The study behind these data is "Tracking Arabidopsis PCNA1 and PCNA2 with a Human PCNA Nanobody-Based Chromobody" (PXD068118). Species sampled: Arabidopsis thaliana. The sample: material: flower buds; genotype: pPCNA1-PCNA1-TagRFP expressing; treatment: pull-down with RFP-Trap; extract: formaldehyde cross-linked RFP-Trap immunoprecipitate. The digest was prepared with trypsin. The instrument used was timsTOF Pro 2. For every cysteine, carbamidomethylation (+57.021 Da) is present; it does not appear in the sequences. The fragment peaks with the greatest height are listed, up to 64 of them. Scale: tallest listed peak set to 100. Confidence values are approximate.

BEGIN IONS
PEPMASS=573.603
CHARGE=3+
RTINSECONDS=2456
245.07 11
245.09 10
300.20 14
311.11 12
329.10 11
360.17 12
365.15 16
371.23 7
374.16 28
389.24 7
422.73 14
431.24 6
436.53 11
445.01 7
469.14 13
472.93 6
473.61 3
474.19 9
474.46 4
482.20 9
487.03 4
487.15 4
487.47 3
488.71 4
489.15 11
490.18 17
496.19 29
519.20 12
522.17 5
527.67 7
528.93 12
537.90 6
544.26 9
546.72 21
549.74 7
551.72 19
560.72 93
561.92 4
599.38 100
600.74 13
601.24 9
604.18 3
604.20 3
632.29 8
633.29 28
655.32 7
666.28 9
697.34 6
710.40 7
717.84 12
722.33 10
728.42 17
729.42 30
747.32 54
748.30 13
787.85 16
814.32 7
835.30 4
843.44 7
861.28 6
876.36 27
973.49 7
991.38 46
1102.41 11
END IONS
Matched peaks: y5 (599.38); b9++ (560.72); b6 (747.32); b8 (991.38); b8++ (496.19); b6++ (374.16); b7 (876.36); b9-H2O++ (551.72); y6 (728.42); b6-H2O++ (365.15); y5++ (300.20); b4 (519.20); a3 (360.17); int DEDE (489.15); b9-H2O (1102.41); b12++ (722.33); y9++ (544.26); b5 (632.29); y3-H2O (371.23); y6-H2O (710.40); y7 (843.44); y3 (389.24)
Proposed sequence: SYHMIDEDEPLLEK [65%]; else AYHM(+15.99)IDEDEPLLEK [20%]; else AYH(+15.99)MIDEDEPLLEK [5%]